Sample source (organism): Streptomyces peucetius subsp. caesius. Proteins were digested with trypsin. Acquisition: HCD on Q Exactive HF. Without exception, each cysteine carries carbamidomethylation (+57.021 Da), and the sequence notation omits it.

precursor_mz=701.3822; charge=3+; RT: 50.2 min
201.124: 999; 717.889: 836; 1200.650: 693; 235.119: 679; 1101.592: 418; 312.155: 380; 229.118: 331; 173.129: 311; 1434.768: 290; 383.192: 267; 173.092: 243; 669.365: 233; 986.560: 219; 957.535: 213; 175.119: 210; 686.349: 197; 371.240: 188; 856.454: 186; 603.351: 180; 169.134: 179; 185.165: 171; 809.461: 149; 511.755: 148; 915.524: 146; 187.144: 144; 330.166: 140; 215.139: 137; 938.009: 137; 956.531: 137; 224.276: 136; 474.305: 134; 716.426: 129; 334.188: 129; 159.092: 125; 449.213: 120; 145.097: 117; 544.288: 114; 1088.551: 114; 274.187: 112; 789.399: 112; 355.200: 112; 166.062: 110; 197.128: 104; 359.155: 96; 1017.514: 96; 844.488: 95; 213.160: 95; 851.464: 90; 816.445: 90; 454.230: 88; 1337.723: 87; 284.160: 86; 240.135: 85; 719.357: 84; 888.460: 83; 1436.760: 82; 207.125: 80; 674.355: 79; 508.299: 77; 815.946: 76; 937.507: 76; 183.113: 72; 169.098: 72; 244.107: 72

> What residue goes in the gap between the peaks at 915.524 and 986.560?
The difference is 71.036, which corresponds to alanine (A), residue mass 71.037.

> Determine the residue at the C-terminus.
The residue is arginine (R).

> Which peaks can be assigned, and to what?
175.119  y1
474.305  y4
603.351  y5
716.426  y6
844.488  y7
915.524  y8
986.560  y9
1101.592  y10
1200.650  y11
1337.723  y12
669.365  y12++
1434.768  y13
717.889  y13++
815.946  y15++
851.464  y16++
937.507  y18++
229.118  b2
330.166  b3
312.155  b3-H2O
383.192  b4-H2O
454.230  b5-H2O
201.124  a2
145.097  int(TA-CO)
169.098  int(AP)
169.134  int(PV-CO)
173.092  int(TA)
187.144  int(LT-CO)
197.128  int(PV)
207.125  int(PH-CO)
215.139  int(LT)
235.119  int(PH)
240.135  int(AAP)
334.188  int(VPH)
449.213  int(PHVD)
816.445  y15++ isotope
938.009  y18++ isotope

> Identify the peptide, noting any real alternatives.
DLTAAPVPHVDAAQIEVVTR
How sure: confident, 99%

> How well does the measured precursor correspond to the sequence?
Expected m/z 701.3795; deviation +3.8 ppm.